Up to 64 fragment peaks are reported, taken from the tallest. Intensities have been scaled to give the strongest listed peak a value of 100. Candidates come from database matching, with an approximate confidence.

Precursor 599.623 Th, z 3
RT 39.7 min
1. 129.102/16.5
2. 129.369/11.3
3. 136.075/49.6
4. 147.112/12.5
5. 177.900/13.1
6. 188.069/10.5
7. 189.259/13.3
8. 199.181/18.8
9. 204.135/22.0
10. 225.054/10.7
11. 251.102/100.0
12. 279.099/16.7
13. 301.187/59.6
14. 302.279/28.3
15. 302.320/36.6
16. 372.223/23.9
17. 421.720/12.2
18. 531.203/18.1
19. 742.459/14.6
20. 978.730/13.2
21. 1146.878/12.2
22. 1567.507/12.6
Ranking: {"DYFGAHTYELLDAPGK": "fairly confident"}
Elemental formula: C83H117N19O26
Monoisotopic mass: 1795.8417 Da
Intensity explained: 57%
Backbone bonds with an ion: 5 of 15
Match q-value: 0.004
Order not fixed by the main ion series: D1-Y2, F3-D12
Annotated peaks:
ion	m/z
y1	147.112
y2	204.135
y3	301.187
y4	372.223
b2	279.099
y1-H2O	129.102
a2	251.102
imm(Y)	136.075

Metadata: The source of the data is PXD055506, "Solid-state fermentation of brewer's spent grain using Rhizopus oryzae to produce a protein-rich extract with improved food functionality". The study's record names Hordeum vulgare and Rhizopus arrhizus. Proteins extracted in iST PreOmics Lyse buffer with focused ultrasonication, digested with the iST PreOmics kit; LC-MS/MS on a Q Exactive HF. Sample conditions: treatment: solid-state fermentation with Rhizopus oryzae; material: brewer's spent grain. Proteins were digested with trypsin. Fragmentation by HCD; spectra measured on Q Exactive HF.